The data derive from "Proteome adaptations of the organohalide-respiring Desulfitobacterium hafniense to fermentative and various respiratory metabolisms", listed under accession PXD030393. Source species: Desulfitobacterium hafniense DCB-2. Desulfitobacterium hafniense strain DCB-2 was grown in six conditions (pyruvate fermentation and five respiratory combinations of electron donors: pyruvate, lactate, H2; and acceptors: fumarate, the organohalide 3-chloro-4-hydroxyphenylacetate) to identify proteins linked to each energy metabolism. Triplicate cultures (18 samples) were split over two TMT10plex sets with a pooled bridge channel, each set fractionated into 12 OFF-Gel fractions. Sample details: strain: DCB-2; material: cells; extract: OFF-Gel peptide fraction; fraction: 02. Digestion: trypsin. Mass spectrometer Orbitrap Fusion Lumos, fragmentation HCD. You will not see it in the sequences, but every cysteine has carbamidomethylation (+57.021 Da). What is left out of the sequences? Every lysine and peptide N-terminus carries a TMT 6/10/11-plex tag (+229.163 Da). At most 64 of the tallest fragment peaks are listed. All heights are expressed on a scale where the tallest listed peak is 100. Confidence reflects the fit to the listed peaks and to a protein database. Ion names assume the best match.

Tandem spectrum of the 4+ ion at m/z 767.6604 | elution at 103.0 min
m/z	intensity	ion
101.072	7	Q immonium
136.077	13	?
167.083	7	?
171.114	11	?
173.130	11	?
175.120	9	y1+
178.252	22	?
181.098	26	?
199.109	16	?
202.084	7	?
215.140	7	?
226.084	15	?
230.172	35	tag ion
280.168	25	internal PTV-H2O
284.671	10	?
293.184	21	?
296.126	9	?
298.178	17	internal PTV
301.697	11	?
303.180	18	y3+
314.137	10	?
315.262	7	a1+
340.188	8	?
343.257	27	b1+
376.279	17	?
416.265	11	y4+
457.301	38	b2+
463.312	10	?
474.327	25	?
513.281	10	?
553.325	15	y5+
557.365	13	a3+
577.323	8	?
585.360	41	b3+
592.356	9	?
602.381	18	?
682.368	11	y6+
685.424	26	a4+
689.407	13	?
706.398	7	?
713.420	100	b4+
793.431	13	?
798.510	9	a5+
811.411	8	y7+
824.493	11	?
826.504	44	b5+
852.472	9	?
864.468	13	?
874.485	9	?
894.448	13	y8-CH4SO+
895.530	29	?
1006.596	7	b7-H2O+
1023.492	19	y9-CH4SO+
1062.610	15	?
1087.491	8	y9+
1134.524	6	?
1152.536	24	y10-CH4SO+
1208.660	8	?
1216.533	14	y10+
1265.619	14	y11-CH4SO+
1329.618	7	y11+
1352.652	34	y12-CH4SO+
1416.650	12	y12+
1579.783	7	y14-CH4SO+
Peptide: LNQQLPTVITSNLSLEEM[+15.9949]EEHLGAR - confident
Theoretical neutral mass: 3066.5859 Da
Precursor mass error: +8.7 ppm
Residues the ladder does not order: P6-L13, E17-M18, G23-A24